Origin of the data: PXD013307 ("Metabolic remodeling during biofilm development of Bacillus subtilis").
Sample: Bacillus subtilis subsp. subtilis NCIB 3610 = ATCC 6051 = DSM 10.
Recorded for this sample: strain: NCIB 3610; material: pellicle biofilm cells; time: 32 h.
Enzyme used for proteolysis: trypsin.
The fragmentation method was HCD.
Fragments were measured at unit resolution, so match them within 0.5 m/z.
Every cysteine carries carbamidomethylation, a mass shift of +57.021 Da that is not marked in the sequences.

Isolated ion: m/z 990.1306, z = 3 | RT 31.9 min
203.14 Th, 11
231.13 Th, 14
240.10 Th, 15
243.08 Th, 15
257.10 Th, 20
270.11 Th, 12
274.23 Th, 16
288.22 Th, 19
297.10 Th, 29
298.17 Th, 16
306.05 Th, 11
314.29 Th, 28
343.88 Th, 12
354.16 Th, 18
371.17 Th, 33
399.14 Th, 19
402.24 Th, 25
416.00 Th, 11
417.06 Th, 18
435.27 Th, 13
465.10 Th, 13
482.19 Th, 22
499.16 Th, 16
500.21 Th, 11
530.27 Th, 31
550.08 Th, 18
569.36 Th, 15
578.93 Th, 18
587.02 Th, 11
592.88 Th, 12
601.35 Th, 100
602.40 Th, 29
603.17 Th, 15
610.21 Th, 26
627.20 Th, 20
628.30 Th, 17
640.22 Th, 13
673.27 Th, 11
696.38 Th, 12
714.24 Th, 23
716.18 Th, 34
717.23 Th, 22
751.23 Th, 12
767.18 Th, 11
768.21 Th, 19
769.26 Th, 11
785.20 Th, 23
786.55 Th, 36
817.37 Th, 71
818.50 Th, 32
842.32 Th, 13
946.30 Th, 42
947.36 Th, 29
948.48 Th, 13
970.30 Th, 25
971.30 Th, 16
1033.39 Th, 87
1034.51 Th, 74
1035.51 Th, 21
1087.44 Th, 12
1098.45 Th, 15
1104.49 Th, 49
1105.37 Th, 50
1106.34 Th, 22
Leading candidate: KQNQQSAGQQGQFGTEFASETDAQQVR (0.99)
Elemental formula: C122H190N40O47
Matched intensity: 59%
Bonds covered: 18 of 26
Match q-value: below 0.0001
Species: Bacillus subtilis
Observed mass: 2967.370 Da
Explained peaks:
y2: 274.23
y3: 402.24
y4: 530.27
y5: 601.35
y6: 716.18
y7: 817.37
y8: 946.30
y9: 1033.39
y10: 1104.49
b2: 257.10
b3: 371.17
b4: 499.16
b5: 627.20
b5(2+): 314.29
b6: 714.24
b7: 785.20
b8: 842.32
b9: 970.30
b10: 1098.45
y10-NH3: 1087.44
b2-NH3: 240.10
b3-NH3: 354.16
b4-NH3: 482.19
b5-NH3: 610.21
b7-NH3: 768.21
y5 M+1: 602.40
b7-NH3 M+1: 769.26
y7 M+1: 818.50
y8 M+1: 947.36
b9 M+1: 971.30